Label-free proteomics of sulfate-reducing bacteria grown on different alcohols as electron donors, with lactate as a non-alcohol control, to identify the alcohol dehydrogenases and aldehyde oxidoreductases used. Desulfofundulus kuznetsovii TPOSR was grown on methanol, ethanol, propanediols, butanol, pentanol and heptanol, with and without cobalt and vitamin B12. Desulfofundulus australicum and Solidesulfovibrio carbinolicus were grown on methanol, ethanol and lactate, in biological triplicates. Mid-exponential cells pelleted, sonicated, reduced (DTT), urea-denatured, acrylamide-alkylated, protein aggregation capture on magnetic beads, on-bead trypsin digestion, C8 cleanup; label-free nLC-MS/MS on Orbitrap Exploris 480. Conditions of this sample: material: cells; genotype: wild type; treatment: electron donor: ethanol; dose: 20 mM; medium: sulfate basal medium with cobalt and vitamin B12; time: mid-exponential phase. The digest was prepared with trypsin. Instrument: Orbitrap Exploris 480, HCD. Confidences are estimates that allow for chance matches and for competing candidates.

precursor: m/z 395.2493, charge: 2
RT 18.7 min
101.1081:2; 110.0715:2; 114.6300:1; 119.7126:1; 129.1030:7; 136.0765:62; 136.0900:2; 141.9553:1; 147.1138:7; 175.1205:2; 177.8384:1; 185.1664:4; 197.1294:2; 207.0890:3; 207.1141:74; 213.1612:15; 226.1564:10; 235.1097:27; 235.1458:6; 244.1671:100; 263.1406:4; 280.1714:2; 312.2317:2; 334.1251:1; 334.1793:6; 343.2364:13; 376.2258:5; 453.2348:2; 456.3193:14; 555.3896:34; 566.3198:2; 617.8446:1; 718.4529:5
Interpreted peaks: 101.1081: Imm-K, 129.1030: y1-H2O, 136.0765: Imm-Y, 147.1138: y1, 185.1664: internal VL-CO, 197.1294: internal VP, 207.1141: a2, 213.1612: internal VL, 226.1564: y2-H2O, 235.1097: b2, 235.1458: internal YV-CO, 244.1671: y2, 263.1406: internal YV, 312.2317: internal VLV, 334.1793: b3, 343.2364: y3, 376.2258: internal YVL, 456.3193: y4, 555.3896: y5, 718.4529: y6
Proposed sequence: AYVLVPK, high, 99%
PTMs: none | Calculated monoisotopic mass: 788.4796 Da | Error: +5.6 ppm | Intensity explained: 95% | Neutral mass: 788.484 Da